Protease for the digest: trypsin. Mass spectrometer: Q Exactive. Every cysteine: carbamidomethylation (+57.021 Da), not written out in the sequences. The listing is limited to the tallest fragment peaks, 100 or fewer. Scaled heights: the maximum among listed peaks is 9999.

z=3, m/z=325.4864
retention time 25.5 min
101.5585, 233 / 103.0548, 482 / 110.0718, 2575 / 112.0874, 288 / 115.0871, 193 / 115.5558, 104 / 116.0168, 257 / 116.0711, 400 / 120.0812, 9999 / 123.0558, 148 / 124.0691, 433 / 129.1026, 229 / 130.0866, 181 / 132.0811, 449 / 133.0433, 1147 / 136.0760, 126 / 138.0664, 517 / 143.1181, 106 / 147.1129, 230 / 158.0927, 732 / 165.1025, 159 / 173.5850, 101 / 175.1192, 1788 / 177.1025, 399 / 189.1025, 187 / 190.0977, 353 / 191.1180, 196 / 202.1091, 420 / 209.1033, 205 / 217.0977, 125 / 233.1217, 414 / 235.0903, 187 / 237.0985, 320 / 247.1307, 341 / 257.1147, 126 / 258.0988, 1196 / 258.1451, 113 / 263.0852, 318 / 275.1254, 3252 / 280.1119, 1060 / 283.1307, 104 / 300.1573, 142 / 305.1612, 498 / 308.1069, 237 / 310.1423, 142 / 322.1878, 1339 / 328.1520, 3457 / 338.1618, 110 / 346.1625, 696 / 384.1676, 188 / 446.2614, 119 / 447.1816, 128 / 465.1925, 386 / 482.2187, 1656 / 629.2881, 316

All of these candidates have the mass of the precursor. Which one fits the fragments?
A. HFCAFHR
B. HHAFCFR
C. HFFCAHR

B

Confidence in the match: confident, 98%
Assignments: 120.08 imm. F | 328.15 b3-H2O+ | 275.13 b2+ | 110.07 imm. H | 175.12 y1+ | 482.22 y3+ | 322.19 y2+ | 133.04 imm. C(cam) | 280.11 FC-CO internal | 158.09 y1-NH3+ | 346.16 b3+ | 138.07 b2++ | 305.16 y2-NH3+ | 465.19 y3-NH3+ | 247.13 a2+ | 629.29 y4+ | 112.09 imm. R-NH3 | 308.11 FC internal | 209.10 HA internal | 257.11 b2-H2O+ | 173.59 b3++